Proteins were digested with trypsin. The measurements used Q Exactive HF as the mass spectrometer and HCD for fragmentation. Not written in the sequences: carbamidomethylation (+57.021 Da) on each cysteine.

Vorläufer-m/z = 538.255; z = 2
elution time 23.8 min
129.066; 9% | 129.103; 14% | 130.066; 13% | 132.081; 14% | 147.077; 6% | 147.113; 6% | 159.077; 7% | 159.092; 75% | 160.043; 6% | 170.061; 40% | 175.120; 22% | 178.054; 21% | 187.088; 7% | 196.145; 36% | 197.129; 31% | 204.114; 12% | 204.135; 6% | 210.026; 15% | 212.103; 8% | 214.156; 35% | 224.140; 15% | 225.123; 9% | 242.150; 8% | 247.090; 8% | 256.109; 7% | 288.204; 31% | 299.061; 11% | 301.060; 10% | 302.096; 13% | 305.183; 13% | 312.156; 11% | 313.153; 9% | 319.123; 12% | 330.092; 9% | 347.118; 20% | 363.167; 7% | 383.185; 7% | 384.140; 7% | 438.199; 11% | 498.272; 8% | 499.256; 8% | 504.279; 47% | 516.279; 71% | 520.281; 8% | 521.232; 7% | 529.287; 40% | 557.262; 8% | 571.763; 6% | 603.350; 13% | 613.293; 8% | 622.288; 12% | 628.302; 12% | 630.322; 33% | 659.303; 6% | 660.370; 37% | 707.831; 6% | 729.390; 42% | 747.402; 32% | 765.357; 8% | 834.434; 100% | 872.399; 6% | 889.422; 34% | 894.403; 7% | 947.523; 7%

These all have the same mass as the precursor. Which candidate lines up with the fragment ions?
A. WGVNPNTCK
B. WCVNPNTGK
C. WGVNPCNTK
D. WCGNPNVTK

B, that is, WCVNPNTGK. b and y ions matched to peaks: 2 for A, 8 for B, 2 for C and 4 for D.

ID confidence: secure, 99%
What each peak is:
- 147.113: y1 +K
- 204.135: y2 +G
- 305.183: y3 +T
- 516.279: y5 +PN
- 630.322: y6 +N
- 729.390: y7 +V
- 889.422: y8 +C
- 347.118: b2 +WC
- 129.103: y1-18
- 498.272: y5-18
- 499.256: y5-17
- 613.293: y6-17
- 872.399: y8-17
- 319.123: a2
- 313.153: internal PNT
- 159.092: Imm-W